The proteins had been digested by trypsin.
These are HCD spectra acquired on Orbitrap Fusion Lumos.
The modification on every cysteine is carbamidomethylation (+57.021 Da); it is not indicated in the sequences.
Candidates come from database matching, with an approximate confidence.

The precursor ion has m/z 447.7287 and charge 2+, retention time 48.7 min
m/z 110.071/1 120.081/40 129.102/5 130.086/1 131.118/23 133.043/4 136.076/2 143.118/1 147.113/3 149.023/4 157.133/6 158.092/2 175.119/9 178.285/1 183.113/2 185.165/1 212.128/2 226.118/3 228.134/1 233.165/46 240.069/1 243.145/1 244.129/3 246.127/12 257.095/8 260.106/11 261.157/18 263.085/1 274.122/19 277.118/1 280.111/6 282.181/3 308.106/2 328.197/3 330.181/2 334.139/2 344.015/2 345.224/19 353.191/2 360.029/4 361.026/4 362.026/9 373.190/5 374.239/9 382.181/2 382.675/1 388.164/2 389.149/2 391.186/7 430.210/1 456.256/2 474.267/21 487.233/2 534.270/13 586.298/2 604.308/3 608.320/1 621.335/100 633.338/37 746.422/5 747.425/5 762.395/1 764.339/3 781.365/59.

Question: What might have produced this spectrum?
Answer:
1) LCFEGLR, 99%

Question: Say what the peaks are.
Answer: y5 at 621.335 | y6 at 781.365 | immonium F at 120.081 | y4 at 474.267 | y3 at 345.224 | b2 at 274.122 | a2 at 246.127 | y1 at 175.119 | y6^2 at 391.186 | internal-CF-CO at 280.111 | immonium C(cam) at 133.043 | y6-NH3 at 764.339 | y5-NH3 at 604.308 | y3-NH3 at 328.197 | internal-CF at 308.106 | y4-H2O at 456.256 | y6-H2O^2 at 382.181 | y1-NH3 at 158.092 | internal-FEG at 334.139 | y6-NH3^2 at 382.675 | internal-FE at 277.118

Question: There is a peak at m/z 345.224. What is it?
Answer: The signal at m/z 345.224 is annotated y3: the last 3 residues (GLR), charge 1+.